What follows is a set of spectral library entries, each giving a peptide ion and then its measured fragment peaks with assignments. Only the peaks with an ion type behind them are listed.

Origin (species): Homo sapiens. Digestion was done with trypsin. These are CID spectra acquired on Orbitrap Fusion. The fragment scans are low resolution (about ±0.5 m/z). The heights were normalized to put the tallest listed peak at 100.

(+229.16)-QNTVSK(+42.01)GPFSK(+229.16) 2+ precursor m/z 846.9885
330.16 7 "a1",
358.23 17 "b1",
376.31 20 "y1",
463.22 17 "y2",
472.35 18 "b2",
573.30 33 "b3",
644.39 15 "a4",
672.32 53 "b4",
707.50 44 "y4",
759.61 45 "b5",
764.48 100 "y5",
765.61 6 "y5 13C",
838.33 86 "p-H2O^2+",
911.48 23 "b6-H2O",
912.29 7 "b6-H2O 13C",
929.58 47 "b6",
934.47 29 "y6",
986.55 31 "b7",
1021.73 94 "y7",
1120.77 26 "y8",
1221.72 13 "y9",
1230.71 8 "b9",
1317.73 13 "b10",
1335.78 30 "y10",
1336.73 7 "y10 13C"
Estimated confidence: 99%

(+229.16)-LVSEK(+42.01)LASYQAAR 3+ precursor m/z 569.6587
175.20 3 "y1",
246.20 8 "y2",
348.46 21 "y6^2+",
383.97 11 "y7^2+",
414.98 59 "b5^2+",
440.32 12 "y8^2+",
442.28 8 "b2",
445.26 22 "y4",
446.37 3 "y4 13C",
462.43 11 "b6-H2O^2+",
471.55 100 "b6^2+",
507.07 94 "b7^2+",
525.29 5 "y9^2+",
541.35 14 "b8-H2O^2+",
550.59 57 "b8^2+",
608.33 31 "y5",
609.51 9 "y5 13C",
623.05 35 "b9-H2O^2+",
658.32 7 "b4",
695.32 50 "y6",
696.46 23 "y6 13C",
731.73 54 "b11^2+",
748.37 13 "y7-H2O",
766.39 49 "y7",
828.51 32 "b5",
829.54 11 "b5 13C",
879.41 9 "y8",
880.35 5 "y8 13C",
941.58 8 "b6",
942.69 5 "b6 13C"
Estimated confidence: 99%

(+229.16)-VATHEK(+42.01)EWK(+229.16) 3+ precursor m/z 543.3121
329.21 5 "b1",
376.22 38 "y1",
377.23 4 "y1 13C",
384.28 18 "b5^2+",
469.40 68 "b6^2+",
473.25 5 "a3",
495.77 9 "y5^2+",
501.20 13 "b3",
533.93 100 "b7^2+",
537.25 47 "p-H2O^3+",
562.24 72 "y2",
563.43 11 "y2 13C",
638.32 28 "b4",
639.14 6 "b4 13C",
673.32 8 "y3-H2O",
691.32 43 "y3",
767.27 12 "b5"
Estimated confidence: 99%

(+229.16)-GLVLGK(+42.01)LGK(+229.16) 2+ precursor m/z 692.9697
372.35 16 "a2",
376.44 60 "y1",
400.18 49 "b2",
433.42 48 "y2",
499.31 55 "b3",
546.38 48 "y3",
612.43 68 "b4",
669.40 24 "b5",
684.09 44 "p-H2O^2+",
773.55 100 "y5",
839.57 50 "b6",
886.67 71 "y6",
952.70 38 "b7",
985.71 34 "y7"
Estimated confidence: 99%